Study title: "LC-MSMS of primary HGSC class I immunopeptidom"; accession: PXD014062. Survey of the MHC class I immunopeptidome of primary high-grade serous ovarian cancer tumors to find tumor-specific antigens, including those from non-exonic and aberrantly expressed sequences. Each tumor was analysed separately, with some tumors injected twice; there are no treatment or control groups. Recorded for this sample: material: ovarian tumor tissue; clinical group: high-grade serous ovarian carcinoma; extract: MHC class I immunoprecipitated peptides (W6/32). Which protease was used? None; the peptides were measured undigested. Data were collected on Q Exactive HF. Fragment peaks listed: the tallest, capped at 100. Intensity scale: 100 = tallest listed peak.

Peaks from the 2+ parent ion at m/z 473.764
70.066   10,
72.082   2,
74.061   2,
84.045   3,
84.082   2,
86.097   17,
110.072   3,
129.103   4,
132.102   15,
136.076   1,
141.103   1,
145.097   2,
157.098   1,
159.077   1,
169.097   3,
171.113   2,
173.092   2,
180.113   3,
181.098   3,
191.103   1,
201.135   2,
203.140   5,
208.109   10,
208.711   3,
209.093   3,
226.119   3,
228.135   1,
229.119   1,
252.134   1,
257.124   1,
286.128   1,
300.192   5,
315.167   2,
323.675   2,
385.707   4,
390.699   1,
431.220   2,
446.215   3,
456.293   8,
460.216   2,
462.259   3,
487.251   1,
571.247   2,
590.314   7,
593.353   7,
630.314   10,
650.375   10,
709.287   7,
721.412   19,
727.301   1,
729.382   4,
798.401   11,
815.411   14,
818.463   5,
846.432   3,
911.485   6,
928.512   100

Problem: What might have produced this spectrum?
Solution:
1) QPAGHRPAL	99%

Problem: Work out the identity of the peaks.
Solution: 70.066 (imm(P)), 84.045 (imm(Q-NH3)), 86.097 (imm(L/I)), 110.072 (imm(H)), 132.102 (y1+), 141.103 (internal PA-CO), 169.097 (internal PA), 203.140 (y2+), 208.109 (b2-H2O+), 209.093 (b2-NH3+), 226.119 (b2+), 300.192 (y3+), 315.167 (b6-H2O++), 456.293 (y4+), 462.259 (internal HRPA), 593.353 (y5+), 630.314 (b6-NH3+), 650.375 (y6+), 721.412 (y7+), 798.401 (b8-NH3+), 818.463 (y8+)